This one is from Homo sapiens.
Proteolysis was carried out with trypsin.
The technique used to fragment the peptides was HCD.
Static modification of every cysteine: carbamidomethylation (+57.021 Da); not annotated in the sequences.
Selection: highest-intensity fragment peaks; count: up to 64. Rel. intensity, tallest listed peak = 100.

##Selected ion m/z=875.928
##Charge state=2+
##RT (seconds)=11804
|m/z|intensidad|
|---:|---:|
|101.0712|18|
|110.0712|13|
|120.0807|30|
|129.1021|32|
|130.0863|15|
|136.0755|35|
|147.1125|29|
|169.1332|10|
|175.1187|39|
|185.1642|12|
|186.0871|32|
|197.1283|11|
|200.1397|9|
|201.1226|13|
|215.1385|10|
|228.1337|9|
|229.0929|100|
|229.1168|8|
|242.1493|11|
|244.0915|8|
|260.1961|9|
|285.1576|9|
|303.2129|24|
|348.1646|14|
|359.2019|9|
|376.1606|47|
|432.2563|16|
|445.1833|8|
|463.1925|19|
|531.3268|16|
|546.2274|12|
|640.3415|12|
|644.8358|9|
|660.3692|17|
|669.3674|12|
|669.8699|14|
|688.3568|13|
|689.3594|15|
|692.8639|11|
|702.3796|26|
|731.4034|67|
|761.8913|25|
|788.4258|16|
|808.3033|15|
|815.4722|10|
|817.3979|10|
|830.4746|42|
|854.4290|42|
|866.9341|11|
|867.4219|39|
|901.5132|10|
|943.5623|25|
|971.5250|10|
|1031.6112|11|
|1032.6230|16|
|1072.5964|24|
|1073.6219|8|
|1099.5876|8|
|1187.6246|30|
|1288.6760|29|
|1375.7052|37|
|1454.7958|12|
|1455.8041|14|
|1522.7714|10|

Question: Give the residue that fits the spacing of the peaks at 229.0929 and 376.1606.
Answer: The distance between the peaks is 147.0677, which fits the residue mass of phenylalanine (F), 147.0684.

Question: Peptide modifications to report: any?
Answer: Yes. Modification entry: carbamylation on the N-terminus.

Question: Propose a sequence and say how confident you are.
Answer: [+43.0058]-GQFSTDELVAEVEKR
Posterior probability: 0.90

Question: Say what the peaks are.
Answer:
175.12,y1 +R
303.21,y2 +K
432.26,y3 +E
531.33,y4 +V
660.37,y5 +E
731.40,y6 +A
830.47,y7 +V
943.56,y8 +L
1072.60,y9 +E
1187.62,y10 +D
1288.68,y11 +T
644.84,y11²⁺
1375.71,y12 +S
688.36,y12²⁺
1522.77,y13 +F
761.89,y13²⁺
229.09,b2 +[+43.0058]-GQ
376.16,b3 +F
463.19,b4 +S
808.30,b7 +TDE
817.40,y14-NH3²⁺
445.18,b4-H2O
546.23,b5-H2O
348.16,a3
866.93,prec-H2O²⁺
867.42,prec-NH3²⁺
201.12,int(EV-CO)
229.12,int(EV)
101.07,imm(Q)
120.08,imm(F)

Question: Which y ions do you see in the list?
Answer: y1, y2, y3, y4, y5, y6, y7, y8, y9, y10, y11, y12 and y13.

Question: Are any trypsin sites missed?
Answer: Total missed: 1 (after K14).

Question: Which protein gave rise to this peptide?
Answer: Clathrin heavy chain 2 (CLTCL1, P53675), residues 838 to 852 (other genes whose proteins hold it: 1).